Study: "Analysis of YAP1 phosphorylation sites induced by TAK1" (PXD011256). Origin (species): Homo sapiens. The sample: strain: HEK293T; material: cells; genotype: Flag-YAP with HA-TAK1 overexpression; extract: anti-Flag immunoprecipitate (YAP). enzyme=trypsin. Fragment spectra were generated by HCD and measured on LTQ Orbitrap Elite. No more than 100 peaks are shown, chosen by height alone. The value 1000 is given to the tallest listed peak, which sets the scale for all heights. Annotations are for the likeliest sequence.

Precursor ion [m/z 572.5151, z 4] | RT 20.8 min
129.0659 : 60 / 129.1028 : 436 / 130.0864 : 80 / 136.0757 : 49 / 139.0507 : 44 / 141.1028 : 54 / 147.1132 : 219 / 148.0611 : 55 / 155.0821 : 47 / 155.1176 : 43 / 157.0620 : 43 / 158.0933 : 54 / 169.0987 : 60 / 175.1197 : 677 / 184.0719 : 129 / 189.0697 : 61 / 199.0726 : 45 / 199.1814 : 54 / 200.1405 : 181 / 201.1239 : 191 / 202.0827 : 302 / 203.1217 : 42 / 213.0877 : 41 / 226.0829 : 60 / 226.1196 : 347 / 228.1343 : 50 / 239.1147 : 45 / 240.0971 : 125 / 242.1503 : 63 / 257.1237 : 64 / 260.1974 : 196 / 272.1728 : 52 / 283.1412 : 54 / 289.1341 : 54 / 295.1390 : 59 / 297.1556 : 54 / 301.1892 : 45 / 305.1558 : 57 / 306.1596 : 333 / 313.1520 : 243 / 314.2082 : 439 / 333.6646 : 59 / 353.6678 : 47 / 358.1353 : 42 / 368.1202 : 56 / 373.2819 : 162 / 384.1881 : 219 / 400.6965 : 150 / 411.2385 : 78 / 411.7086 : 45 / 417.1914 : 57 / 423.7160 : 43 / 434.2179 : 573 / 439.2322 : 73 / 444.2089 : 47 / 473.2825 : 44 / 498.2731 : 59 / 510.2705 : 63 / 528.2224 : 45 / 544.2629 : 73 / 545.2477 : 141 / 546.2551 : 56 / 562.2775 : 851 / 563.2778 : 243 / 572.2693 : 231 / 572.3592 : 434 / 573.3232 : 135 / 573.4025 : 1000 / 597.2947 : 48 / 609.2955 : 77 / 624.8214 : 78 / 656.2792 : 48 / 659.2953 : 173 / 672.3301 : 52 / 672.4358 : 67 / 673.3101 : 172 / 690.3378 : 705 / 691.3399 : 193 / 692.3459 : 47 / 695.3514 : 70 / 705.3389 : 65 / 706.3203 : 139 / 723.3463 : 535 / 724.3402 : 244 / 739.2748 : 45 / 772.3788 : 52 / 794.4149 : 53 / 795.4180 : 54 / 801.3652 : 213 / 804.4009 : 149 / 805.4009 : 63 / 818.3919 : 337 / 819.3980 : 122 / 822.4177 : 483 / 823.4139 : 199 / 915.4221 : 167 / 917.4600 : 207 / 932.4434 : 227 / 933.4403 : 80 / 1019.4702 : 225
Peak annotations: 175.1197 -> y1; 306.1596 -> y2; 434.2179 -> y3; 562.2775 -> y4; 690.3378 -> y5; 818.3919 -> y6; 932.4434 -> y7; 1019.4702 -> y8; 169.0987 -> b2; 297.1556 -> b3; 384.1881 -> b4; 609.2955 -> b6; 723.3463 -> b8; 822.4177 -> b9; 158.0933 -> y1-NH3; 289.1341 -> y2-NH3; 417.1914 -> y3-NH3; 544.2629 -> y4-H2O; 545.2477 -> y4-NH3; 673.3101 -> y5-NH3; 801.3652 -> y6-NH3; 915.4221 -> y7-NH3; 659.2953 -> y12-NH3++; 705.3389 -> b8-H2O; 706.3203 -> b8-NH3; 804.4009 -> b9-H2O; 141.1028 -> a2; 695.3514 -> a8; 794.4149 -> a9; 184.0719 -> internal-SN-H2O; 189.0697 -> internal-MG; 202.0827 -> internal-SN; 226.1196 -> internal-PQ; 257.1237 -> internal-QQ; 283.1412 -> internal-PQG; 295.1390 -> internal-PQS-H2O; 313.1520 -> internal-PQS; 439.2322 -> internal-PQGGV; 546.2551 -> y4-NH3 13C; 563.2778 -> y4 13C; 691.3399 -> y5 13C; 692.3459 -> y5 13C2; 795.4180 -> a9 13C; 805.4009 -> b9-H2O 13C; 819.3980 -> y6 13C; 823.4139 -> b9 13C; 933.4403 -> y7 13C
Best candidate: APQSPQGGVMGGSNSNQQQQMR, 0.98
Modifications: none
Elemental formula: C89H147N33O34S2
Calculated mass: 2286.0230 Da
Explained intensity: 60%
Bonds covered: 14 of 21
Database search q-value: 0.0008
From protein: Transcriptional coactivator YAP1 (YAP1, P46937)
Species: Homo sapiens
Neutral mass: 2286.031 Da
Order not shown by the fragments: A1-P2, P5-Q6, M10-N14